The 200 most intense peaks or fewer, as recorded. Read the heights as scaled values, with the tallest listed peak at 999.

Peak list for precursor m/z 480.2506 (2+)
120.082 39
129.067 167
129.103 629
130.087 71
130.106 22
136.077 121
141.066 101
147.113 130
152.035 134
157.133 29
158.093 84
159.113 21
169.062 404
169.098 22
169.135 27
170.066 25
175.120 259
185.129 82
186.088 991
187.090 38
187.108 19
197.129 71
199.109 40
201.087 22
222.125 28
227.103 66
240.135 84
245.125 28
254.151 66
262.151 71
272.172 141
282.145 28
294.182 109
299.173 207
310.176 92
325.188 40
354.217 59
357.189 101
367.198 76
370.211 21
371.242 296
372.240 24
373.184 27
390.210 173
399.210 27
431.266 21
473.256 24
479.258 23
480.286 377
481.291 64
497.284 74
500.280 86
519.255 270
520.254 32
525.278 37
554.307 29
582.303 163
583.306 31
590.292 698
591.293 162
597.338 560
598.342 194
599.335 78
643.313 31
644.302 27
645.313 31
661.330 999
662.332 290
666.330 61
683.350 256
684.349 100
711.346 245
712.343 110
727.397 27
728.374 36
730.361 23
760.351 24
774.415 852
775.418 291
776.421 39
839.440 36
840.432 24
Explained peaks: 157.133: int. LA-CO; 158.093: a2+; 169.062: b2-NH3+; 170.066: b2-NH3+ isotope; 175.120: y1+; 185.129: int. LA; 186.088: b2+; 187.090: b2+ isotope; 201.087: int. AE; 245.125: y2-NH3+; 262.151: y2+; 282.145: b3-NH3+; 299.173: b3+; 370.211: b4+; 373.184: y3-NH3+; 390.210: y3+; 519.255: y4+; 520.254: y4+ isotope; 590.292: y5+; 591.293: y5+ isotope; 643.313: y6-H2O+; 644.302: y6-NH3+; 661.330: y6+; 662.332: y6+ isotope; 774.415: y7+; 775.418: y7+ isotope; 776.421: y7+ 2nd isotope
Suggested sequence: GQLAAEQSR (confidence 99%)
Modified residues: none
Chemical formula: C38H66N14O15
Monoisotopic mass: 958.4832 Da
Matched intensity: 53%

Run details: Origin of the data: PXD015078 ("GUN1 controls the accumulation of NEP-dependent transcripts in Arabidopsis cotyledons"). The analysed material came from Arabidopsis thaliana. The sample: strain: Col-0; genotype: wild type; material: seedlings (cotyledons); treatment: none (no lincomycin); time: 6 days after sowing; extract: soluble protein fraction. Enzyme used for proteolysis: trypsin. The instrument was Q Exactive.